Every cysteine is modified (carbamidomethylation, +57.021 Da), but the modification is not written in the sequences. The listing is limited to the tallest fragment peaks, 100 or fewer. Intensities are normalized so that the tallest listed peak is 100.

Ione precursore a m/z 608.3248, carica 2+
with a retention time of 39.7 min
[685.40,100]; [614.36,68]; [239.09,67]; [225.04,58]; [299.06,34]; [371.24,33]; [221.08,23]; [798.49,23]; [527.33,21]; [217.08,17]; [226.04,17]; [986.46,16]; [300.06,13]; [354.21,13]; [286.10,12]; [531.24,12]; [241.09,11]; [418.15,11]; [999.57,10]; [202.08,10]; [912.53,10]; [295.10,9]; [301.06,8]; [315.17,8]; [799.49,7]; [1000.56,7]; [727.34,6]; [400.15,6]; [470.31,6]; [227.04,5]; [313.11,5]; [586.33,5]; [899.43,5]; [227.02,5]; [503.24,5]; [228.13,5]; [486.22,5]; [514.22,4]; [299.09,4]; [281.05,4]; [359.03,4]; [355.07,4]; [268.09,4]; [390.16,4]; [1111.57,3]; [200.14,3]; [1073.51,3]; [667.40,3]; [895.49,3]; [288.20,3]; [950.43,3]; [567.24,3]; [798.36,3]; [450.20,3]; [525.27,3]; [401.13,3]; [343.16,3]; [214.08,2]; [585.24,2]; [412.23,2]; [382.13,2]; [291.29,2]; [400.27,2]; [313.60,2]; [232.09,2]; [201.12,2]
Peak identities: 371.24 is y3 | 470.31 is y4 | 527.33 is y5 | 614.36 is y6 | 685.40 is y7 | 912.53 is y9 | 999.57 is y10 | 217.08 is b2 | 418.15 is b4 | 531.24 is b5 | 354.21 is y3-NH3 | 667.40 is y7-H2O | 895.49 is y9-NH3 | 286.10 is b3-H2O | 400.15 is b4-H2O | 401.13 is b4-NH3 | 514.22 is b5-NH3 | 585.24 is b6-NH3 | 390.16 is a4 | 503.24 is a5 | 200.14 is internal-NL-CO | 202.08 is internal-SN | 228.13 is internal-NL | 315.17 is internal-SNL
Best hit: DTSNLASGVPVR - firm
Mods: none
Elemental formula: C50H86N16O19
Error: +7.8 ppm
Specificity: one end was not made by the enzyme

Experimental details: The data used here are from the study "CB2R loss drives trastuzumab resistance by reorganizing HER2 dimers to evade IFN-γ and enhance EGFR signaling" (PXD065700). The material is from Homo sapiens. Recorded for this sample: strain: HEK293T; material: cells; genotype: wild type. Enzymatic digestion was performed using trypsin. The peptide ions were fragmented by HCD; the mass spectrometer was Q Exactive.